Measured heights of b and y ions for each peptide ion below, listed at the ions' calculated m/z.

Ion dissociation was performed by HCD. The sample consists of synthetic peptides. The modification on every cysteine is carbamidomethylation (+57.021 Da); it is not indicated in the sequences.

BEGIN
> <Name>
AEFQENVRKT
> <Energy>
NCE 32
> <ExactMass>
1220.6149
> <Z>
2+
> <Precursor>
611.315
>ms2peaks
511.27  100 = y_8++; 746.42  80 = y_6; 1021.54  60 = y_8;
874.47  56 = y_7; 201.09  53 = b_2; 617.37  36 = y_5;
404.26  17 = y_3; 575.80  17 = y_9++; 437.74  12 = y_7++;
348.16  11 = b_3; 503.33  11 = y_4; 974.47  8 = b_8;
818.37  6 = b_7; 248.16  5 = y_2; 476.21  5 = b_4;
120.07  4 = y_1; 605.26  3 = b_5
END

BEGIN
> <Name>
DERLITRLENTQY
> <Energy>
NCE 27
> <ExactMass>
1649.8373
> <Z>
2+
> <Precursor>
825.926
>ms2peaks
768.41  100 = y_12++; 703.89  11 = y_11++; 735.39  6 = b_12++;
563.81  5 = b_9++; 401.18  3 = b_3; 627.35  2 = b_5;
1250.67  2 = y_10; 310.14  1 = y_2; 620.84  1 = b_10++;
671.36  1 = b_11++
END

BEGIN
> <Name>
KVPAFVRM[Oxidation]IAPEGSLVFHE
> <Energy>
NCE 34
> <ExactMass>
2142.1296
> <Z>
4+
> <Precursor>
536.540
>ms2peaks
148.06  100 = y_1; 285.12  100 = y_2; 432.19  91 = y_3;
531.26  83 = y_4; 565.33  80 = b_10++; 529.81  67 = b_9++;
473.27  43 = b_8++; 788.39  41 = y_7; 228.17  39 = b_2;
644.34  35 = y_5; 507.75  28 = y_9++; 1014.49  26 = y_9;
396.26  20 = b_4; 750.41  15 = b_14++; 706.89  13 = b_13++;
731.37  13 = y_6; 543.33  11 = b_5; 917.44  11 = y_8;
315.85  9 = b_8+++; 377.22  9 = b_10+++; 678.38  9 = b_12++;
322.67  7 = y_5++; 325.22  7 = b_3; 1129.66  7 = b_10;
366.19  4 = y_6++; 409.57  4 = b_11+++; 571.32  4 = b_16+++;
266.13  2 = y_4++; 272.17  2 = b_5++
END

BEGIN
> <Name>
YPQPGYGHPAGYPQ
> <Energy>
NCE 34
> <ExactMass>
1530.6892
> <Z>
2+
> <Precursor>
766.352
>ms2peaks
244.13  100 = y_2; 900.40  28 = b_8; 1143.52  20 = y_11;
389.18  18 = b_3; 147.08  16 = y_1; 261.12  13 = b_2;
632.30  12 = y_6; 1288.57  7 = b_12; 1125.51  6 = b_11;
407.19  4 = y_3; 563.26  4 = b_11++; 450.70  3 = b_8++;
486.23  2 = b_4; 534.75  2 = b_10++; 543.26  2 = b_5;
572.26  2 = y_11++; 763.34  2 = b_7; 826.38  2 = y_8;
1046.47  2 = y_10; 499.23  1 = b_9++; 706.32  1 = b_6;
1068.49  1 = b_10
END

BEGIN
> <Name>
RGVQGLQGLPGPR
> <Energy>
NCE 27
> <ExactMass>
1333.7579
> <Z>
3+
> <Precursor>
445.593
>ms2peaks
426.25  100 = y_4; 498.28  43 = b_5; 796.44  35 = b_8;
596.35  29 = y_6; 611.36  20 = b_6; 213.63  19 = y_4++;
398.72  17 = b_8++; 724.41  17 = y_7; 441.26  6 = b_4;
306.18  5 = b_6++; 329.19  5 = y_3; 214.13  4 = b_2;
249.64  4 = b_5++; 739.42  4 = b_7; 221.13  3 = b_4++;
370.21  3 = b_7++; 539.33  3 = y_5; 909.53  3 = b_9;
165.10  2 = y_3++; 175.12  2 = y_1; 313.20  2 = b_3;
272.17  1 = y_2
END

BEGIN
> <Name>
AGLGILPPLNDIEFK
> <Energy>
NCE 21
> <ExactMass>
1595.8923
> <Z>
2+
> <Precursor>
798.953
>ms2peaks
1072.57  100 = y_9; 525.34  46 = b_6; 412.26  24 = b_5;
1185.65  22 = y_10; 299.17  5 = b_4; 536.79  5 = y_9++;
593.33  3 = y_10++; 975.51  3 = y_8; 678.38  2 = y_12++;
294.18  1 = y_2; 622.39  1 = b_7; 1355.76  1 = y_12
END

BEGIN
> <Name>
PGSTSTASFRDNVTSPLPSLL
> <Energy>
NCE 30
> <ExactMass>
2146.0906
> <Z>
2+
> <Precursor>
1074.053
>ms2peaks
429.27  100 = y_4; 1718.83  19 = b_17; 859.92  16 = b_17++;
245.19  15 = y_2; 639.41  14 = y_6; 1508.70  14 = b_15;
754.85  10 = b_15++; 803.38  9 = b_16++; 1320.62  8 = b_13;
951.96  7 = b_19++; 1421.67  6 = b_14; 242.11  5 = b_3;
343.16  5 = b_4; 726.44  5 = y_7; 332.22  4 = y_3;
660.81  4 = b_13++; 711.34  4 = b_14++; 1107.51  4 = b_11;
155.08  3 = b_2; 611.28  3 = b_12++; 689.31  3 = b_8;
908.45  3 = b_18++; 1221.55  3 = b_12; 1545.83  3 = y_14;
542.35  2 = y_5; 602.28  2 = b_7; 827.49  2 = y_8;
992.48  2 = b_10; 1008.51  2 = b_20++; 1311.73  2 = y_12;
132.10  1 = y_1; 1458.80  1 = y_13; 1616.86  1 = y_15
END

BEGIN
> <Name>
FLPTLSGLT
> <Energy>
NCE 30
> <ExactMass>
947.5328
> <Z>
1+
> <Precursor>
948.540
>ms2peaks
688.39  100 = y_7; 261.16  18 = b_2; 459.26  12 = b_4;
490.29  11 = y_5; 716.40  11 = b_7; 572.34  8 = b_5;
659.38  8 = b_6; 829.48  7 = b_8; 377.20  6 = y_4
END

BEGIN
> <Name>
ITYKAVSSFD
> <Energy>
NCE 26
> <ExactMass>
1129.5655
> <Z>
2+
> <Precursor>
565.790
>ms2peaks
850.47  100 = b_8; 916.44  92 = y_8; 281.11  89 = y_2;
215.14  58 = b_2; 1017.49  49 = y_9; 134.04  45 = y_1;
676.40  39 = b_6; 763.43  21 = b_7; 455.18  16 = y_4;
577.33  15 = b_5; 753.38  15 = y_7; 997.54  12 = b_9;
368.15  10 = y_3; 425.74  7 = b_8++; 506.30  5 = b_4;
625.28  5 = y_6; 554.25  4 = y_5; 499.27  3 = b_9++;
378.20  2 = b_3; 509.25  2 = y_9++; 338.71  1 = b_6++;
382.22  1 = b_7++
END

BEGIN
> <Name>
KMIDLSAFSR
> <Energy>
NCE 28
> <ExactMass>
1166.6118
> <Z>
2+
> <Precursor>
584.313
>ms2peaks
908.48  100 = y_8; 1039.52  72 = y_9; 795.40  59 = y_7;
680.37  43 = y_6; 567.29  40 = y_5; 260.14  20 = b_2;
373.23  19 = b_3; 488.25  18 = b_4; 601.34  11 = b_5;
480.26  10 = y_4; 175.12  6 = y_1; 409.22  6 = y_3;
262.15  3 = y_2; 520.27  3 = y_9++; 688.37  3 = b_6;
759.41  2 = b_7; 906.48  2 = b_8
END